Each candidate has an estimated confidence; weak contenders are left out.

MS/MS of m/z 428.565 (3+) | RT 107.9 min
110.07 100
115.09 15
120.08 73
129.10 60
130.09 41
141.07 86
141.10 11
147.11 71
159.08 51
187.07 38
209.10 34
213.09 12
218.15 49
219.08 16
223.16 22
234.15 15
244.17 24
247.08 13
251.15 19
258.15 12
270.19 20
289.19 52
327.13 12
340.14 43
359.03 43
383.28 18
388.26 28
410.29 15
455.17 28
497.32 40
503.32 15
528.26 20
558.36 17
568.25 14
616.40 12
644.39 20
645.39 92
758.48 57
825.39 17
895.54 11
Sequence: ADMAHISGLVAAK [firm]
Modified residues: none
Chemical formula: C55H94N16O17S
Explained intensity: 64%
Bond coverage: 9 of 12
Protein match: Serine hydroxymethyltransferase, mitochondrial (SHMT2, P34897)
Organism: Homo sapiens
Order not shown by the fragments: A1-D2, M3-A4, G8-L9
Identified fragments: 147.11: y1; 218.15: y2; 289.19: y3; 388.26: y4; 558.36: y6; 645.39: y7; 758.48: y8; 895.54: y9; 187.07: b2; 129.10: y1-H2O; 130.09: y1-NH3; 159.08: a2; 209.10: int(AH); 219.08: int(DM-CO); 223.16: int(HI-CO); 247.08: int(DM); 251.15: int(HI); 258.15: int(ISG); 340.14: int(MAH); 455.17: int(DMAH); 110.07: imm(H)

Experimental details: The sample under study is from Homo sapiens. HEK293T cell lysate digested and fractionated offline into 12 fractions; each fraction analysed by LC-MS/MS on a Q Exactive in duplicate (A/B). The sample: strain: HEK293T; material: cells; method: Q Exactive, data-dependent MS/MS. Fragmented using HCD.